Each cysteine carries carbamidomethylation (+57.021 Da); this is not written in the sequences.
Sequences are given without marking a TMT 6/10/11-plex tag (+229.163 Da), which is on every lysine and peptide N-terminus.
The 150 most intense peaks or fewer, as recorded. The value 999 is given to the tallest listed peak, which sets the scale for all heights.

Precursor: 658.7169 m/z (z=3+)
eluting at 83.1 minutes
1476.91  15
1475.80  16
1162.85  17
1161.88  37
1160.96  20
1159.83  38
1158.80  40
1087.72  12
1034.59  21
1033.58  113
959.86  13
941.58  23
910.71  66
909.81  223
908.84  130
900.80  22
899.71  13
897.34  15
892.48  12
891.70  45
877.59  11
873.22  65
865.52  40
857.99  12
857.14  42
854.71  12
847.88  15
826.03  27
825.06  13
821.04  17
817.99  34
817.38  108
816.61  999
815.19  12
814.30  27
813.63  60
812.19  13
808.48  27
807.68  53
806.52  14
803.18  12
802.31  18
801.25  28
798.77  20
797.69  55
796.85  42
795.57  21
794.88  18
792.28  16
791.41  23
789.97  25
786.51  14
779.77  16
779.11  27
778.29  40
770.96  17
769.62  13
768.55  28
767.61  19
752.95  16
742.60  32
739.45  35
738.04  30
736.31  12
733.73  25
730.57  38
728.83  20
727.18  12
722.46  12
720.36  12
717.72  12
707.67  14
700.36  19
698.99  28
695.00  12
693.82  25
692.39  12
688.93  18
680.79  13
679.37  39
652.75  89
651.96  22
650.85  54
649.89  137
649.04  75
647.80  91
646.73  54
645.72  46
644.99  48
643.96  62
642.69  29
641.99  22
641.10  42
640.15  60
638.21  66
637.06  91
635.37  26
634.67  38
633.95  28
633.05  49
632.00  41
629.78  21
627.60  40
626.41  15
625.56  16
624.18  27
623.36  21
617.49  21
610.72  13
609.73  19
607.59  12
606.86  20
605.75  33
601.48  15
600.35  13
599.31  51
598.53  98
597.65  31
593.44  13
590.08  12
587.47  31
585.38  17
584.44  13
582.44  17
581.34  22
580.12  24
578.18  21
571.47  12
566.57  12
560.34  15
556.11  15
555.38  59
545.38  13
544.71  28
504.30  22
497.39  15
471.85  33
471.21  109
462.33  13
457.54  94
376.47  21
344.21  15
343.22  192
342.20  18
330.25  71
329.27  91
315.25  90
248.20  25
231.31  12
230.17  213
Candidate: LPGSKPASVTSAASSR (0.99)
Error: -1.1 ppm | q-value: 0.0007 | Species: Homo sapiens
Peaks accounted for: a1 315.25, b1 343.22, b5++ 471.21, y6 578.18, prec-H2O+++ 652.75, y7 679.37, b10++ 698.99, y13++ 739.45, b11++ 742.60, b13++ 813.63, y15++ 816.61, b14++ 857.14, y9 865.52, b5 941.58, y11 1033.58, y11 iso1 1034.59

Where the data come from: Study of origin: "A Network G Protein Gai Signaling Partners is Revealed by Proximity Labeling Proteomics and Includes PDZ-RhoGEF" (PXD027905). The specimen is from Homo sapiens. Digestion protease: trypsin. MS instrument: Orbitrap Fusion | fragmentation: CID. Fragment masses are of low resolution, good to about 0.5 m/z.